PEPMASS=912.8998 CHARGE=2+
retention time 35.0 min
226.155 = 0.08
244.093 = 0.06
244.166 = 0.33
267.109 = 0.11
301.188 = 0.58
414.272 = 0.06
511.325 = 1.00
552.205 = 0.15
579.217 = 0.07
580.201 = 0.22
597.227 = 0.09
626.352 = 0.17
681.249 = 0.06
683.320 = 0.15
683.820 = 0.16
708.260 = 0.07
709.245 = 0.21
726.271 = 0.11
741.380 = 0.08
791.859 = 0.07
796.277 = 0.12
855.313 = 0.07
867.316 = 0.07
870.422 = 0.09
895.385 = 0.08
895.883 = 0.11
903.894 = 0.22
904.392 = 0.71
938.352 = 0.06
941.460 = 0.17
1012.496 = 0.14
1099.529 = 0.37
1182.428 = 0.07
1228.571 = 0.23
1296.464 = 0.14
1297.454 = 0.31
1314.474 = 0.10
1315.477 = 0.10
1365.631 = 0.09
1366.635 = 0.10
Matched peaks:
* 244.166 = y2
* 301.188 = y3
* 414.272 = y4
* 511.325 = y5
* 626.352 = y6
* 741.380 = y7
* 870.422 = y8
* 941.460 = y9
* 1012.496 = y10
* 1099.529 = y11
* 1228.571 = y12
* 1365.631 = y13
* 683.320 = y13++
* 244.093 = b2
* 597.227 = b5
* 726.271 = b6
* 1314.474 = b12
* 226.155 = y2-H2O
* 579.217 = b5-H2O
* 580.201 = b5-NH3
* 708.260 = b6-H2O
* 709.245 = b6-NH3
* 796.277 = b7-NH3
* 867.316 = b8-NH3
* 938.352 = b9-NH3
* 1182.428 = b11-NH3
* 1296.464 = b12-H2O
* 1297.454 = b12-NH3
* 903.894 = precursor-H2O++
* 904.392 = precursor-NH3++
* 267.109 = internal EH
* 683.820 = y13++ iso1
* 1315.477 = b12 iso1
* 1366.635 = y13 iso1
Possible peptides:
1. QDSEHESAAEDDPLGPK - almost certain
Modifications: none | Chemical formula: C74H113N21O33 | Calculated mass: 1823.7810 Da | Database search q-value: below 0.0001 | Species: Danio rerio

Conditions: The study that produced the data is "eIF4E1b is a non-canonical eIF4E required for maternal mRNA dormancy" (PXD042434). The sample under study is from Danio rerio. Cleaved with trypsin. Precursor fragmentation: HCD.